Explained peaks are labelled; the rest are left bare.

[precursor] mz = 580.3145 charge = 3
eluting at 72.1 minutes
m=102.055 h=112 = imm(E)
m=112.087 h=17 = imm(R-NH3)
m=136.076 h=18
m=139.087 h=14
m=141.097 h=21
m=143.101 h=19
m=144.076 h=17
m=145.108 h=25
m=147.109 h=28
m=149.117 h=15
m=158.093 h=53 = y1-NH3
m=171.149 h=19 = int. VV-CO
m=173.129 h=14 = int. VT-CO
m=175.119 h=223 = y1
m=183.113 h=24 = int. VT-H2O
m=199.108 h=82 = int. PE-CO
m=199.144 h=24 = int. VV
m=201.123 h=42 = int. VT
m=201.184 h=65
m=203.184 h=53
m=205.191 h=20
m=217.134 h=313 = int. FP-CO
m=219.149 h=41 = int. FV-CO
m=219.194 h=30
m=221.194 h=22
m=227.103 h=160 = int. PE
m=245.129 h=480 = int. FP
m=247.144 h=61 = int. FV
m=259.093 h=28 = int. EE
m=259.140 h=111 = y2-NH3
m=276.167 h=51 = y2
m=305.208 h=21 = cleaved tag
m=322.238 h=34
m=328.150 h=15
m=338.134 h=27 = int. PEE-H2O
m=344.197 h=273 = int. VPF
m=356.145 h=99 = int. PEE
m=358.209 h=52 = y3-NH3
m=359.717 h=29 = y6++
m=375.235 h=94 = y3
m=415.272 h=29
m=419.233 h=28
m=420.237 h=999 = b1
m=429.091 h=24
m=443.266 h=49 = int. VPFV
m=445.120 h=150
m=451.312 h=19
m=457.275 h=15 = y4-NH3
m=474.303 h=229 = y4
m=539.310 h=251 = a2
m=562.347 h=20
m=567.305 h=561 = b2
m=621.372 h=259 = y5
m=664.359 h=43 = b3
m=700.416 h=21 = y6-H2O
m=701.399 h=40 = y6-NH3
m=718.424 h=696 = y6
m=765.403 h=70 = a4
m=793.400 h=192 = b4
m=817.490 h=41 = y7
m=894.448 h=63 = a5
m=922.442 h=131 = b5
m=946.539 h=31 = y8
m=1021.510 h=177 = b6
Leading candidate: (itraq8)-DFPEEVPFVVTR
Confidence: 0.99
PTMs: an iTRAQ 8-plex tag on the N-terminus
Chemical formula: C74[13C]7H123N18[15N]O23
Matched intensity: 90%
Order not fixed by the main ion series: none

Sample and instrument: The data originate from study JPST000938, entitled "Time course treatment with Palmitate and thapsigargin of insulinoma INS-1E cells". This one is from Rattus rattus. Digest: trypsin. Fragmentation was carried out by HCD, with LTQ Orbitrap Velos as the instrument.